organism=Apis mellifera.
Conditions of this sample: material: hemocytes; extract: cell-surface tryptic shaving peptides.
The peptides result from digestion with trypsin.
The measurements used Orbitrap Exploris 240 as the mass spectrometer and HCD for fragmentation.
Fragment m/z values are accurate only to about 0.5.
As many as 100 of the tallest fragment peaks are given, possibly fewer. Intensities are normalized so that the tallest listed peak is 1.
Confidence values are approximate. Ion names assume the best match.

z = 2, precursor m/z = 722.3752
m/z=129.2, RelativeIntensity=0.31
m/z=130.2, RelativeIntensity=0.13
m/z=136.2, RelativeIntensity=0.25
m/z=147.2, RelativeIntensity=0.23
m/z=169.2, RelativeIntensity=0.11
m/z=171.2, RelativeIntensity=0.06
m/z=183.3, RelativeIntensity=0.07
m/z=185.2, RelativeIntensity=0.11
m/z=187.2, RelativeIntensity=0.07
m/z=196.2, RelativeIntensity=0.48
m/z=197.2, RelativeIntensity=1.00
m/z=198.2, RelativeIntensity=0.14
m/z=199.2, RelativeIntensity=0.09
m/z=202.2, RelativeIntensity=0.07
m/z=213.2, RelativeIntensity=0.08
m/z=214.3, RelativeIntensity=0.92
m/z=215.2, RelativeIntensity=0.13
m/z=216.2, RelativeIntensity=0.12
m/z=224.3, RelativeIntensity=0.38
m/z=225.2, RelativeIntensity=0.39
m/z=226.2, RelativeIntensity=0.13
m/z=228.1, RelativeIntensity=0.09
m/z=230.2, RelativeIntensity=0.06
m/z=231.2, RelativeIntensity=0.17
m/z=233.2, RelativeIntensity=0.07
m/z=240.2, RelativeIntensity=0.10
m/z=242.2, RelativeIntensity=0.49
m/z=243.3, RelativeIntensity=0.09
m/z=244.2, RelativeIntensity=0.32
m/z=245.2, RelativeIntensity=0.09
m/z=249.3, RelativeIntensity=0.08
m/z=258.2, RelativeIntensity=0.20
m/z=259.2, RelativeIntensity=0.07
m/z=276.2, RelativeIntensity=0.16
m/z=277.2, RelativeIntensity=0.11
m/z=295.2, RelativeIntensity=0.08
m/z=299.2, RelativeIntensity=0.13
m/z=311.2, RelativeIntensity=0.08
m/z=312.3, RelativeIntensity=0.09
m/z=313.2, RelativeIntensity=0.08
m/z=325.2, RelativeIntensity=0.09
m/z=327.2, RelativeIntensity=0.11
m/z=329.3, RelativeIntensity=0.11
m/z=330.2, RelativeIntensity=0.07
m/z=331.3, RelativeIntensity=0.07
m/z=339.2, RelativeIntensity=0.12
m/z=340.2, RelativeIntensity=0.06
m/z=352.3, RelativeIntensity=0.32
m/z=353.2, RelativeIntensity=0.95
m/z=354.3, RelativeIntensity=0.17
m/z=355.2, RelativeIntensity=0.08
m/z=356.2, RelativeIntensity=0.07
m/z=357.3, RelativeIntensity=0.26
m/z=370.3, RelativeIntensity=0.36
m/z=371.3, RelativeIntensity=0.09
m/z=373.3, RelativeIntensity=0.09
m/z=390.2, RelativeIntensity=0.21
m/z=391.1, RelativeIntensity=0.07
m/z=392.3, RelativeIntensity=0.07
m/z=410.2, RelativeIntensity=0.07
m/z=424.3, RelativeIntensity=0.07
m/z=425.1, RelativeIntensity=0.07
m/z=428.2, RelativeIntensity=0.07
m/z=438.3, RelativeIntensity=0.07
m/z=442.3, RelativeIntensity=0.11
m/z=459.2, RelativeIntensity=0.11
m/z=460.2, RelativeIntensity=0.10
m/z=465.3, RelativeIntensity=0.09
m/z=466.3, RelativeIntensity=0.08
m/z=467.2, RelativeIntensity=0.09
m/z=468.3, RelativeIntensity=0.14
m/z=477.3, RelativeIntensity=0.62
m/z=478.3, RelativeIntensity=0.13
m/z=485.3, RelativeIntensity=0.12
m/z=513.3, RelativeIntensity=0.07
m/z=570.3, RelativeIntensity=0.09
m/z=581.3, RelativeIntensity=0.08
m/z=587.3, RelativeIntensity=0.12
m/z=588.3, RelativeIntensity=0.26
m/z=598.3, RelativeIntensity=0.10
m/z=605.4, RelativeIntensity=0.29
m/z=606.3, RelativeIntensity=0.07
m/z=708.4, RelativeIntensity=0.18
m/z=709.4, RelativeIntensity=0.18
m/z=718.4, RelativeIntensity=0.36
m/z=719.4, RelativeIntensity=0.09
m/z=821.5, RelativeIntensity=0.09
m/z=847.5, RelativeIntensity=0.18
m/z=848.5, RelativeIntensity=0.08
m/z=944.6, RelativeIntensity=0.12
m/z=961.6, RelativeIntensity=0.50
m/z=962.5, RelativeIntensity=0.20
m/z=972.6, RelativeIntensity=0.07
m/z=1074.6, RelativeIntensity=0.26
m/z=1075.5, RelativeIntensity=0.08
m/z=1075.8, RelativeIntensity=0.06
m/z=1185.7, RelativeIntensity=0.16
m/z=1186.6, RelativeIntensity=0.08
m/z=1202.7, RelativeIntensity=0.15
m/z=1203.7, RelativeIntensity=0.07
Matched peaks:
- 129.2: y1-H2O
- 147.2: y1
- 214.3: a2
- 224.3: b2-H2O
- 225.2: b2-NH3
- 242.2: b2
- 258.2: y2-H2O
- 276.2: y2
- 352.3: b3-H2O
- 353.2: b3-NH3
- 354.3: b3-NH3 13C
- 370.3: b3
- 371.3: b3 13C
- 373.3: y3-NH3
- 390.2: y3
- 391.1: y3 13C
- 424.3: y7(2+)
- 465.3: b4-H2O
- 477.3: y4
- 478.3: y4 13C
- 588.3: y5-NH3
- 605.4: y5
- 606.3: y5 13C
- 708.4: b6-H2O
- 718.4: y6
- 719.4: y6 13C
- 821.5: b7-H2O
- 847.5: y7
- 848.5: y7 13C
- 961.6: y8
- 962.5: y8 13C
- 1074.6: y9
- 1075.5: y9 13C
- 1185.7: y10-NH3
- 1186.6: y10-NH3 13C
- 1202.7: y10
- 1203.7: y10 13C
Peptide call: QLQINELQSNEK
Confidence: 99%
PTMs: none; Chemical formula: C60H102N18O23; Calculated mass: 1442.7365 Da; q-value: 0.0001; Taxon: Apis mellifera; Measured neutral mass: 1442.736 Da